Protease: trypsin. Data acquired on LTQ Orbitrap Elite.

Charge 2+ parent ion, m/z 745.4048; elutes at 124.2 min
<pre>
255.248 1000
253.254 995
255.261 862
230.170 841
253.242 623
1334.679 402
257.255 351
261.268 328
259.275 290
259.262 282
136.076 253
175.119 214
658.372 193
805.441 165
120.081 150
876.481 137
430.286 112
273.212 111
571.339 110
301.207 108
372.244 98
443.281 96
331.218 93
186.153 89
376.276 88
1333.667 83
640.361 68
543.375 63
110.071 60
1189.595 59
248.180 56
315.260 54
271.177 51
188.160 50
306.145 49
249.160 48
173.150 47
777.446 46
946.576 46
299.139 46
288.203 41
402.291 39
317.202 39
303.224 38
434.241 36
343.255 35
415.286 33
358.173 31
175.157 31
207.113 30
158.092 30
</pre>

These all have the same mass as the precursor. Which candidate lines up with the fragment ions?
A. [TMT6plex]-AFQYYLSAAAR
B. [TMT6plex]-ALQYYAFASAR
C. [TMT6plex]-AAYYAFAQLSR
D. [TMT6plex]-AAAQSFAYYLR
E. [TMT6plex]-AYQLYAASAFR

[TMT6plex]-AAAQSFAYYLR (D). Tally of matched b and y ions: 3 for A, 3 for B, 4 for C, 10 for D and 3 for E.

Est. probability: 99%
Matched peaks:
immonium F	120.081
immonium Y	136.076
y_1-NH3	158.092
y_1	175.119
intact tag	230.170
y_2-NH3	271.177
a_1	273.212
y_2	288.203
b_1	301.207
internal SFA	306.145
internal AAQS	358.173
b_2	372.244
a_3	415.286
y_3-NH3	434.241
b_3	443.281
b_4	571.339
b_5-H2O	640.361
b_5	658.372
a_6	777.446
b_6	805.441
b_7	876.481
y_10	1189.595